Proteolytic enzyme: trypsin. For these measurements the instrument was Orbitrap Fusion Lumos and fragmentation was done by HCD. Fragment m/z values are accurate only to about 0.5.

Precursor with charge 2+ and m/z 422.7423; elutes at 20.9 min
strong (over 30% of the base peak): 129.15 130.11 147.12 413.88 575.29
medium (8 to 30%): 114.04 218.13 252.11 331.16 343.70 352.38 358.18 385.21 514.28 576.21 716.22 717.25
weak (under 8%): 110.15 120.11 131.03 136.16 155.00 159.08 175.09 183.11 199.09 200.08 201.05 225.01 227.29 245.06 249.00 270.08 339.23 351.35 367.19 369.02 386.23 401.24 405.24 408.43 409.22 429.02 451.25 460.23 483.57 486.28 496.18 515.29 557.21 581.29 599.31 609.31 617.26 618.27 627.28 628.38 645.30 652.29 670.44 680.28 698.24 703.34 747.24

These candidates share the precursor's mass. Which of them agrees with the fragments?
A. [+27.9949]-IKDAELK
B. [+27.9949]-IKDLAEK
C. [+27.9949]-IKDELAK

The answer is C.

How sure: highly likely
Marked peaks: 147.12 [y1 +K], 218.13 [y2 +A], 331.16 [y3 +L], 460.23 [y4 +E], 575.29 [y5 +D], 703.34 [y6 +K], 352.38 [y6 2+], 270.08 [b2 +[+27.9949]-IK], 385.21 [b3 +D], 514.28 [b4 +E], 627.28 [b5 +L], 129.15 [y1-H2O], 252.11 [b2-H2O], 367.19 [b3-H2O], 496.18 [b4-H2O], 609.31 [b5-H2O], 680.28 [b6-H2O], 114.04 [a1], 486.28 [a4], 599.31 [a5], 413.88 [p-H2O 2+], 386.23 [b3 isotope], 515.29 [b4 isotope], 576.21 [y5 isotope]